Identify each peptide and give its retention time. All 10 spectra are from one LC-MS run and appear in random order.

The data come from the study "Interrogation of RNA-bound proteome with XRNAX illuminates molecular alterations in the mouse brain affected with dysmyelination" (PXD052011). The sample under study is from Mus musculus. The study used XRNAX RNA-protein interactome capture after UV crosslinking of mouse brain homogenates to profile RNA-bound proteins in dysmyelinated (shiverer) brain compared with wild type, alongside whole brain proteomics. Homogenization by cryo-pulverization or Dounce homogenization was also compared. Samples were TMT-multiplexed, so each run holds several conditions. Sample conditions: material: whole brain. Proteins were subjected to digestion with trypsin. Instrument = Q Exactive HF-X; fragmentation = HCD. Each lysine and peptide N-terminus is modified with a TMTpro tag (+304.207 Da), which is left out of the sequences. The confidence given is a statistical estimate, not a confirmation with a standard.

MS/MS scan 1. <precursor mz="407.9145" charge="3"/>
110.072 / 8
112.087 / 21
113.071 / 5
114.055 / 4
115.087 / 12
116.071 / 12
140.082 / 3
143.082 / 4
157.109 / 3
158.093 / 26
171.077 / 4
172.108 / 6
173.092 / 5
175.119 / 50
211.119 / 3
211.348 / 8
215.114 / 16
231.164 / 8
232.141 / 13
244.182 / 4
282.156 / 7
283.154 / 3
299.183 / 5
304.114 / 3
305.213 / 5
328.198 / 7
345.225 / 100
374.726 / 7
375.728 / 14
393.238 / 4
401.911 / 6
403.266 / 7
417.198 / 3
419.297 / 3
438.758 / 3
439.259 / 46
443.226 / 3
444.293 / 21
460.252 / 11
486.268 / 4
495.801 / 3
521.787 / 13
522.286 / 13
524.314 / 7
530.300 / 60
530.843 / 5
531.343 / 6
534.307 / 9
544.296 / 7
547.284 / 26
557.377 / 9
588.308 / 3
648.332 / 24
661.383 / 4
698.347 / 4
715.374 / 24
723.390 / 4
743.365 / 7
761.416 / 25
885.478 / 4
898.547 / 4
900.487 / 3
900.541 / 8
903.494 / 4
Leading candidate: RLTSDLGR
Posterior probability: 0.99
Also possible: none in contention
Peak assignments: imm. R-NH3 (112.087); y(1)-H2O (157.109); y(1)-NH3 (158.093); y(1) (175.119); y(2)-NH3 (215.114); b(1)^2 (231.164); y(2) (232.141); int TSD (304.114); tag ion (305.213); y(3)-NH3 (328.198); y(3) (345.225); prec-H2O^3 (401.911); int LTSD (417.198); b(5)^2 (439.259); y(4)-NH3 (443.226); y(4) (460.252); b(6)^2 (495.801); b(7)^2 (524.314); y(5) (547.284); b(2)-NH3 (557.377); y(6) (648.332); y(7) (761.416)
Retention time: 30.3 min

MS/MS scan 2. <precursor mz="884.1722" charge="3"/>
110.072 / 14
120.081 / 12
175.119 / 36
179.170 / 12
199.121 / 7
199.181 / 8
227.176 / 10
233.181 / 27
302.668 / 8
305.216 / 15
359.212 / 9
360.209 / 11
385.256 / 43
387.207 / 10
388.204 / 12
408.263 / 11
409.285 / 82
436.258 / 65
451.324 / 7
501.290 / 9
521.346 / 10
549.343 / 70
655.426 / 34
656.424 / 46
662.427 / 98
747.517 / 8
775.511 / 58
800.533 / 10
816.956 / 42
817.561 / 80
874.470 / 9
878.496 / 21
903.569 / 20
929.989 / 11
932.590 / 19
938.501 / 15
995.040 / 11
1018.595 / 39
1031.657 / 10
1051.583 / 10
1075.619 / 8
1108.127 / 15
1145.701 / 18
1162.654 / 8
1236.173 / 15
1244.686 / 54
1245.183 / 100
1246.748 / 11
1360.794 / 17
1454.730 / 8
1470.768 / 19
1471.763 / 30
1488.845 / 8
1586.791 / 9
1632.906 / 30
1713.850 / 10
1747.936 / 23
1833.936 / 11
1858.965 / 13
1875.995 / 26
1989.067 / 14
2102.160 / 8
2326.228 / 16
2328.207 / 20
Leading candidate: MILIQDGSQNTNVDKPLR
Posterior probability: 0.99
Also possible: none in contention
Peak assignments: y(1) (175.119); int IL-CO (199.181); int IL (227.176); tag ion (305.216); y(3) (385.256); a(1) (408.263); y(4)^2 (409.285); b(1) (436.258); a(2) (521.346); b(2) (549.343); b(3) (662.427); a(4) (747.517); b(4) (775.511); y(4)-NH3 (800.533); y(12)^2 (816.956); y(4) (817.561); y(13)^2 (874.470); prec-NH3^3 (878.496); b(5) (903.569); y(14)-NH3^2 (929.989); y(5) (932.590); y(14)^2 (938.501); y(15)^2 (995.040); b(6) (1018.595); y(6) (1031.657); y(16)^2 (1051.583); b(7) (1075.619); y(17)^2 (1108.127); y(7) (1145.701); b(8) (1162.654); y(8) (1246.748); y(9) (1360.794); y(10) (1488.845); y(12) (1632.906); y(13) (1747.936); b(14) (1833.936); y(14)-NH3 (1858.965); y(14) (1875.995); y(15) (1989.067); y(16) (2102.160)
Retention time: 54.9 min

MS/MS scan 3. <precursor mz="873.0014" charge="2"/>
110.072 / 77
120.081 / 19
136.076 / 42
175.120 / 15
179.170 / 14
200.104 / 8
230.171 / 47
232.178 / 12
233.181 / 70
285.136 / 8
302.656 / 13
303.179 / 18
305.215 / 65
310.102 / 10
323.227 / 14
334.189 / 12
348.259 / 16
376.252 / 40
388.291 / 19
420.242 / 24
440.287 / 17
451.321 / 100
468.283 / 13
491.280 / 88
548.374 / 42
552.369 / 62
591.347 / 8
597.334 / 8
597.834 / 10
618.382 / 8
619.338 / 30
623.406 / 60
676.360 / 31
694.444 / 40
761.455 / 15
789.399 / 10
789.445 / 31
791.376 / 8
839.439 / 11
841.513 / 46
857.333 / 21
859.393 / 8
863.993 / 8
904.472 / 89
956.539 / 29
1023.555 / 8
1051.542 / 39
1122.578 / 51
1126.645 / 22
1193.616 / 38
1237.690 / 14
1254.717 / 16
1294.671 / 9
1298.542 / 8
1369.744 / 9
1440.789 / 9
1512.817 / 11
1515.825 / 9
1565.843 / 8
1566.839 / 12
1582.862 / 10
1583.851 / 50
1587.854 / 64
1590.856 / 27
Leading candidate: ADQGLDFAATK
Posterior probability: 0.90
Also possible: none in contention
Peak assignments: imm. F (120.081); tag ion (305.215); a(1) (348.259); b(1) (376.252); y(1) (451.321); b(2) (491.280); y(2) (552.369); a(3) (591.347); b(3) (619.338); y(3) (623.406); b(4) (676.360); y(4) (694.444); b(5) (789.445); y(5) (841.513); prec-H2O^2 (863.993); b(6) (904.472); y(6) (956.539); b(7) (1051.542); b(8) (1122.578); y(8) (1126.645); b(9) (1193.616); b(10) (1294.671); y(10) (1369.744)
Retention time: 52.2 min

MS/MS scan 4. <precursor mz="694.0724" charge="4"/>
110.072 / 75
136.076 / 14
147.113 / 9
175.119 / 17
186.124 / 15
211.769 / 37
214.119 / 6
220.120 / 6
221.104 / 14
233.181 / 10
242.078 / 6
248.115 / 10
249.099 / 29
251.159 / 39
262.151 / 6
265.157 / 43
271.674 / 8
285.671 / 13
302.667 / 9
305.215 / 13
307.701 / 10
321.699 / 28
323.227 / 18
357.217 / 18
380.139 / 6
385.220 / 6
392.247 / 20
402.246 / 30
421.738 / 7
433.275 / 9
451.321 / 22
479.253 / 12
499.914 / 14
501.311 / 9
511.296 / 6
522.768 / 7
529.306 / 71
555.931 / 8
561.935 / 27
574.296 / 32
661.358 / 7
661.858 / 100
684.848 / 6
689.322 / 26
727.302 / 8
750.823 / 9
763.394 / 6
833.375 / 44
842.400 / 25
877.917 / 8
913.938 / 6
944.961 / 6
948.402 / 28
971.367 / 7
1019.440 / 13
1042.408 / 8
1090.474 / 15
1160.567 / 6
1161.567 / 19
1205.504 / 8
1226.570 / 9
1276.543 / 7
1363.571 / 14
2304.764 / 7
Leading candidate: SHLAEDSQTHSADAADGSDGDLNR
Posterior probability: 0.99
Also possible: none in contention
Peak assignments: imm. H (110.072); y(1) (175.119); b(2)^2 (265.157); tag ion (305.215); b(3)^2 (321.699); b(4)^2 (357.217); y(3)-NH3 (385.220); b(1) (392.247); y(3) (402.246); b(5)^2 (421.738); b(6)^2 (479.253); b(11)^3 (499.914); a(2) (501.311); b(2)-H2O (511.296); b(7)^2 (522.768); b(2) (529.306); b(13)^3 (561.935); y(5) (574.296); y(6) (689.322); y(15)^2 (750.823); y(8) (833.375); b(13)^2 (842.400); b(14)^2 (877.917); y(9) (948.402); y(10) (1019.440); y(11) (1090.474); y(12) (1205.504); y(13) (1276.543); y(14) (1363.571)
Retention time: 27.4 min

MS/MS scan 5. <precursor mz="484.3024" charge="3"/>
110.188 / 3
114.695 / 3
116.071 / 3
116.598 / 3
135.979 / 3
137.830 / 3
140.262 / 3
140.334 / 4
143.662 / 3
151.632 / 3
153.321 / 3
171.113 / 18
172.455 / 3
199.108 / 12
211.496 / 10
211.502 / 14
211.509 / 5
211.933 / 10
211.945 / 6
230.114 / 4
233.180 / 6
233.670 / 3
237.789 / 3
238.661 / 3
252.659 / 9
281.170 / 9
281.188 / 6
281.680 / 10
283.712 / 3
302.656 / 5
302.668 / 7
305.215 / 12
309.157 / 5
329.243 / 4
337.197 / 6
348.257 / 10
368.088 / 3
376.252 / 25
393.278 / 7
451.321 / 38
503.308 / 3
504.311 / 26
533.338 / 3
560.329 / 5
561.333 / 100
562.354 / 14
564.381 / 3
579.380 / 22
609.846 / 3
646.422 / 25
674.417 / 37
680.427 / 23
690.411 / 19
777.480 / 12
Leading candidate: AQGLPTQK
Posterior probability: 0.99
Also possible: none in contention
Peak assignments: int GL (171.113); int PT (199.108); int TQ (230.114); y(2)-NH3^2 (281.680); tag ion (305.215); a(1) (348.257); b(1) (376.252); y(1) (451.321); b(2) (504.311); a(3) (533.338); b(3) (561.333); y(2)-NH3 (562.354); y(2) (579.380); a(4) (646.422); b(4) (674.417); y(3) (680.427); y(4) (777.480)
Retention time: 38.6 min

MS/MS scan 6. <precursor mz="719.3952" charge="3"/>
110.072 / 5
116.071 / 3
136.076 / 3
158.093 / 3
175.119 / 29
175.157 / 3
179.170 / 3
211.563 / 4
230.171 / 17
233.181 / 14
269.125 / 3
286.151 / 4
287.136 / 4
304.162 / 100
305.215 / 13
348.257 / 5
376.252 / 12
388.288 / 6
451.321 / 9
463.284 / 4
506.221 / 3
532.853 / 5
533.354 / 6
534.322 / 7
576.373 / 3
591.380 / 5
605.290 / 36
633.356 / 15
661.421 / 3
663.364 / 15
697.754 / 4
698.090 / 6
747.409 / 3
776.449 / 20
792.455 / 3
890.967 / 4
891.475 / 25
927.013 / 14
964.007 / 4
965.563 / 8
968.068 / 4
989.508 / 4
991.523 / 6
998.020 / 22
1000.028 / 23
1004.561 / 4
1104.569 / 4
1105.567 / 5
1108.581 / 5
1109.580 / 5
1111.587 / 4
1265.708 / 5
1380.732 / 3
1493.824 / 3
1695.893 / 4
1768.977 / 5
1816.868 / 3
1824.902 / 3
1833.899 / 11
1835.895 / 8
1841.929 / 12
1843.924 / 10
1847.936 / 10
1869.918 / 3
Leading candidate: ASAELDIKDVSDER
Posterior probability: 0.99
Also possible: none in contention
Peak assignments: y(1)-NH3 (158.093); y(1) (175.119); y(2)-H2O (286.151); y(2)-NH3 (287.136); y(2) (304.162); tag ion (305.215); a(1) (348.257); b(1) (376.252); b(2) (463.284); y(4) (506.221); b(3) (534.322); y(5) (605.290); y(8)^2 (633.356); int DIK (661.421); b(4) (663.364); y(10)^2 (747.409); b(5) (776.449); y(13)^2 (890.967); b(6) (891.475); b(12)^2 (927.013); b(7) (1004.561); y(8) (1265.708); y(9) (1380.732); y(10) (1493.824)
Retention time: 47.1 min

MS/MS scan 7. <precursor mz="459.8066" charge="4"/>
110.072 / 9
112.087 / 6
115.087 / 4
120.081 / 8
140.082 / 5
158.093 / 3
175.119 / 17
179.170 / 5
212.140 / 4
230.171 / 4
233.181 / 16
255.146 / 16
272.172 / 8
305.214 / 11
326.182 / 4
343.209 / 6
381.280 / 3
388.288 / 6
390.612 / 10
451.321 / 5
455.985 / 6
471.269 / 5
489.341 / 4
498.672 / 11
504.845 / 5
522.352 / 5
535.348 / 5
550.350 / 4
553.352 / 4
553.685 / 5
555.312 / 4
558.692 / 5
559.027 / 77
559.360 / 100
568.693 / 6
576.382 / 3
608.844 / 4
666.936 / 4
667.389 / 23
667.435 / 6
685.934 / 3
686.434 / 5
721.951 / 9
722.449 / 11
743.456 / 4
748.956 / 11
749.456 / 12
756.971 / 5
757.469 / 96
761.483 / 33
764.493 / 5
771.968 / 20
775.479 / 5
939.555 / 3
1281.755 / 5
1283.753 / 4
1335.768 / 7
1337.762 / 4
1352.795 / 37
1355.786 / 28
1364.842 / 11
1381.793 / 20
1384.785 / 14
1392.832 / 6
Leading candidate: KKPVQAPR
Posterior probability: 0.99
Also possible: none in contention
Peak assignments: imm. R-NH3 (112.087); y(1)-NH3 (158.093); y(1) (175.119); y(2)-NH3 (255.146); y(2) (272.172); tag ion (305.214); y(3)-NH3 (326.182); y(3) (343.209); b(2)^3 (390.612); b(4)^3 (455.985); y(4) (471.269); b(5)^3 (498.672); b(6)^3 (522.352); y(7)^2 (550.350); y(6) (667.389)
Retention time: 29.0 min

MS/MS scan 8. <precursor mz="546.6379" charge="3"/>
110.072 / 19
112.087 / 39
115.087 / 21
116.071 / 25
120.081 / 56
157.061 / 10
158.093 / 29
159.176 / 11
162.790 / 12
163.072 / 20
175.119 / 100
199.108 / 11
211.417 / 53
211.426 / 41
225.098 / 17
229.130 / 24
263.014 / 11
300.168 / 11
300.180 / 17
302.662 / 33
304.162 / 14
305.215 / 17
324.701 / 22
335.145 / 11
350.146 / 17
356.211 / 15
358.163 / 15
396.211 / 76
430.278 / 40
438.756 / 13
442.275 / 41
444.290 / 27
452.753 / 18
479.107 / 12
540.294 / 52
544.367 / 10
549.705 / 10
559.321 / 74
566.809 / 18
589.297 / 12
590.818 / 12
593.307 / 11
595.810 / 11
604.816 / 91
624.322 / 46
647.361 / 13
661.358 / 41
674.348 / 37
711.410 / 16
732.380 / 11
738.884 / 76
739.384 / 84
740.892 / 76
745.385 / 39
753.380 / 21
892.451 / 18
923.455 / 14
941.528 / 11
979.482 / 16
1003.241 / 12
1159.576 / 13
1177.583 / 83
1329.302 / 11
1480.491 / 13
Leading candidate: RPTSFADELAAR
Posterior probability: 0.99
Also possible: none in contention
Peak assignments: imm. R-NH3 (112.087); imm. F (120.081); y(1)-NH3 (158.093); y(1) (175.119); int PT (199.108); y(2)-NH3 (229.130); y(3)-NH3 (300.168); tag ion (305.215); int DEL (358.163); y(4) (430.278); b(7)^2 (540.294); y(5) (559.321); y(11)^2 (589.297); b(8)-H2O^2 (595.810); b(8)^2 (604.816); b(9)^2 (661.358); y(6) (674.348); y(7) (745.385); y(8) (892.451); y(9) (979.482); y(11)-H2O (1159.576); y(11) (1177.583)
Retention time: 41.0 min

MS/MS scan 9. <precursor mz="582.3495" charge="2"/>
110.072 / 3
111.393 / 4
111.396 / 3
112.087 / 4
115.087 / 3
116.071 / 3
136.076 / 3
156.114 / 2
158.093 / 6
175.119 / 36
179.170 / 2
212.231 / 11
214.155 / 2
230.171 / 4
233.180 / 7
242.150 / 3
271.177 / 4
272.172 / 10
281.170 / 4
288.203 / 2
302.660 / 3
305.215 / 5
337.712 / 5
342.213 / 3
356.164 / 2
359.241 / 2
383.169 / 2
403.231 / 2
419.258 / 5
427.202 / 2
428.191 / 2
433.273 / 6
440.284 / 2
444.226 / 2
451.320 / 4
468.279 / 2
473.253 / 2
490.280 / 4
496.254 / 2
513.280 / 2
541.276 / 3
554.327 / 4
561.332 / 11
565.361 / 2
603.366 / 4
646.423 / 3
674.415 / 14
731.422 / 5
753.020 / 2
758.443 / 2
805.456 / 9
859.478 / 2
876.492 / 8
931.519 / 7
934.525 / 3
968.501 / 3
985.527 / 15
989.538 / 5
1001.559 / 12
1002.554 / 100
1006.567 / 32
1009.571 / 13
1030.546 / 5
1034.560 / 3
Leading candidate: QQIMALR
Posterior probability: 0.99
Also possible: none in contention
Peak assignments: imm. R-NH3 (112.087); y(1)-NH3 (158.093); y(1) (175.119); y(2)-NH3 (271.177); y(2) (288.203); tag ion (305.215); y(3)-NH3 (342.213); y(3) (359.241); b(1) (433.273); int QIMA (444.226); y(4)-NH3 (473.253); y(4) (490.280); b(2) (561.332); y(5) (603.366); a(3) (646.423); b(3) (674.415); y(6) (731.422); b(4) (805.456); b(5) (876.492)
Retention time: 42.6 min

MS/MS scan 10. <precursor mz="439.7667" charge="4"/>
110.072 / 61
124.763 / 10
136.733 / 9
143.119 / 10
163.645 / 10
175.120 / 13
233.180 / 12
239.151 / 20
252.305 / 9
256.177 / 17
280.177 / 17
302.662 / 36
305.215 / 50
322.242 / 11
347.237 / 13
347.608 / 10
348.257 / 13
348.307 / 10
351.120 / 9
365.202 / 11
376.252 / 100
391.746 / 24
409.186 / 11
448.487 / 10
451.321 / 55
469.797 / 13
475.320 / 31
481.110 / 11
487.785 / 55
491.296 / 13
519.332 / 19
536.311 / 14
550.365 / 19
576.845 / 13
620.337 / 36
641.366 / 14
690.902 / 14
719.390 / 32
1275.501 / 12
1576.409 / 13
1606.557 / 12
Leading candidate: AVEDVRPPHK
Posterior probability: 0.99
Also possible: none in contention
Peak assignments: imm. H (110.072); int VR (256.177); tag ion (305.215); a(1) (348.257); b(1) (376.252); y(4)^2 (391.746); y(1) (451.321); y(5)^2 (469.797); b(2) (475.320); b(6)^2 (487.785); y(6)^2 (519.332); b(7)^2 (536.311); y(7)^2 (576.845); y(8)^2 (641.366); y(9)^2 (690.902); b(4) (719.390)
Retention time: 33.3 min